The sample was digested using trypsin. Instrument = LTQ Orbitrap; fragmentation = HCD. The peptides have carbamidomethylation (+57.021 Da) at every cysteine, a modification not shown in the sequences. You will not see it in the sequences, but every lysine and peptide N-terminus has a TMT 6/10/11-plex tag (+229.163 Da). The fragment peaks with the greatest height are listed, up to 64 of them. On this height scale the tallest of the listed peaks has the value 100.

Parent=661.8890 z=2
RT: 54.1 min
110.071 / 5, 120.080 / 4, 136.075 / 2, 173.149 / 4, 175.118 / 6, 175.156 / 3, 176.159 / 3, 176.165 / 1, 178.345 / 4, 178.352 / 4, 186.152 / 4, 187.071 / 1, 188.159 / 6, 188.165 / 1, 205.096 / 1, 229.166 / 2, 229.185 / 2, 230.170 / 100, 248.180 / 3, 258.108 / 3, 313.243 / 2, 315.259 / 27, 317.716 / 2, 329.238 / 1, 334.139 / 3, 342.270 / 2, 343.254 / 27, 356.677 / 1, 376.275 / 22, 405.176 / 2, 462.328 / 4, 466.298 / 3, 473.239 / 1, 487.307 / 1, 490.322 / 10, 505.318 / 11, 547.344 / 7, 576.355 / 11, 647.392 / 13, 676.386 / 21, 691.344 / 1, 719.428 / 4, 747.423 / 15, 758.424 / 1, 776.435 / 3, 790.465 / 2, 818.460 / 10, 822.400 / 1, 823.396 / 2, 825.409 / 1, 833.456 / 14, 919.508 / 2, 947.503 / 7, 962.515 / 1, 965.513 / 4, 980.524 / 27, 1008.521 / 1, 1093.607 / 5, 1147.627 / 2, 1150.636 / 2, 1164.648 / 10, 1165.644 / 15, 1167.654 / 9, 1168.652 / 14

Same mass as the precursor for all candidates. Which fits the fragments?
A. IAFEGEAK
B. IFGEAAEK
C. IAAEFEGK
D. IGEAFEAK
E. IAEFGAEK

IFGEAAEK, choice B.

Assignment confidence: 0.99
Peak identities: y1 = 376.28, y2 = 505.32, y3 = 576.36, y4 = 647.39, y5 = 776.44, y6 = 833.46, y7 = 980.52, b1 = 343.25, b2 = 490.32, b3 = 547.34, b4 = 676.39, b5 = 747.42, b6 = 818.46, b7 = 947.50, y2-H2O = 487.31, y5-H2O = 758.42, y7-H2O = 962.52, a1 = 315.26, a2 = 462.33, a5 = 719.43, a6 = 790.47, a7 = 919.51, int. GE = 187.07, int. FG = 205.10, int. GEA = 258.11, int. FGE = 334.14, int. FGEA = 405.18, imm(F) = 120.08, intact tag = 230.17